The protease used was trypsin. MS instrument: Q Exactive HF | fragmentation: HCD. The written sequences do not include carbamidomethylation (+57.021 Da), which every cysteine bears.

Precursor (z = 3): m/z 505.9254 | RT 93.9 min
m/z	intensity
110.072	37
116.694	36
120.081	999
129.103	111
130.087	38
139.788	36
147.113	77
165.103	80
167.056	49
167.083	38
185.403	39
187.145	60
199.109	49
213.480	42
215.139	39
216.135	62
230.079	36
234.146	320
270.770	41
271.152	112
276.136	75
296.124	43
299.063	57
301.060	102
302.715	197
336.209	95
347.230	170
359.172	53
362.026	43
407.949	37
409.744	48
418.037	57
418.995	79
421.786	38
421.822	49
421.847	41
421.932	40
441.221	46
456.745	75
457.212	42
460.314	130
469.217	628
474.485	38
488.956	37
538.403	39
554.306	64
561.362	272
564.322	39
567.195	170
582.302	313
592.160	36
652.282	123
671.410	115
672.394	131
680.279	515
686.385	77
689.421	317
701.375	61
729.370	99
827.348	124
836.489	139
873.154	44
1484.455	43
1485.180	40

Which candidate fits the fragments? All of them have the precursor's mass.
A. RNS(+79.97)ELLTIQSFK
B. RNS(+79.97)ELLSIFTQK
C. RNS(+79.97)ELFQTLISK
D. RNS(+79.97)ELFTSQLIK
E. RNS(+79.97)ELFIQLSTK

C

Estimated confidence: near certain
Fragment assignments: 147.113 = y1, 234.146 = y2, 347.230 = y3, 460.314 = y4, 561.362 = y5, 689.421 = y6, 836.489 = y7, 271.152 = b2, 567.195 = b4, 680.279 = b5, 827.348 = b6, 129.103 = y1-H2O, 130.087 = y1-NH3, 216.135 = y2-H2O, 671.410 = y6-H2O, 672.394 = y6-NH3, 336.209 = y6-H2O 2+, 409.744 = y7-H2O 2+, 469.217 = b4-H3PO4, 582.302 = b5-H3PO4, 729.370 = b6-H3PO4, 652.282 = a5, 187.145 = TL-CO internal, 215.139 = TL internal, 276.136 = FQ internal, 120.081 = Imm-F